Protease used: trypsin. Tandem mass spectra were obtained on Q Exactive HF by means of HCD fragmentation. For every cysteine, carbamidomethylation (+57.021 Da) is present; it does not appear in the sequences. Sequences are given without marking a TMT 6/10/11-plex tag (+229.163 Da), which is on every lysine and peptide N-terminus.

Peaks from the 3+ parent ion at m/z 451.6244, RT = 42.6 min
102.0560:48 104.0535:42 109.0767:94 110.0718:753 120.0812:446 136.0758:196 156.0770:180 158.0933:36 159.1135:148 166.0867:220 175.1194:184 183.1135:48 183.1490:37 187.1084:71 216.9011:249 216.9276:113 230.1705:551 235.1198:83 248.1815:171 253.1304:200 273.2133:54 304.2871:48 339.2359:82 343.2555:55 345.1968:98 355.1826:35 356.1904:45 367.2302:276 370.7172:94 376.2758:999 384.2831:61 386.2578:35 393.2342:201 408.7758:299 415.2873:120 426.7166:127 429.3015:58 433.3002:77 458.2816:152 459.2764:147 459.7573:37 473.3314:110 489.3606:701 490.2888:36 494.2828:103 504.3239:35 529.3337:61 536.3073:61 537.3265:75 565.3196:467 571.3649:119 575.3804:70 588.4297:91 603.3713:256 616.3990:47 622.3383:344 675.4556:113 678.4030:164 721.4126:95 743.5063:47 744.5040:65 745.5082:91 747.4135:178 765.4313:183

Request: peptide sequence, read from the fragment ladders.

The precursor ion at m/z 451.6244 carries charge 3+, so its neutral mass is 1351.851 Da.

For the y series, read from the C-terminus and start from water plus a proton (19.018):
y1 376.2758: +357.2580 = K(+229.16)
y2 489.3606: +113.0848 = L/I
y3 588.4297: +99.0691 = V
y4 675.4556: +87.0259 = S
Gap from the last y ion to MH+: 677.40 = residues not identified by this step

b ladder as read from the N-terminus, with a proton (1.007) as the base:
b1 393.2342: +392.2269 = Y with the terminal +229.16
b2 494.2828: +101.0486 = T
b3 565.3196: +71.0368 = A
b4 678.4030: +113.0834 = L/I
b5 765.4313: +87.0283 = S
Last b ion to MH+ minus water: 569.42 = residues not identified by this step

The peptide matched here is YTAISVIK; its mass is calculated as 1351.848 Da. The steps do not tell L from I, so the letters chosen there are not shown by the ladders.

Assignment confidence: 99%
Fragment matches: 136.0758 -> Y immonium; 230.1705 -> whole tag; 376.2758 -> y1; 393.2342 -> b1; 489.3606 -> y2; 494.2828 -> b2; 537.3265 -> a3; 565.3196 -> b3; 588.4297 -> y3; 675.4556 -> y4; 678.4030 -> b4; 765.4313 -> b5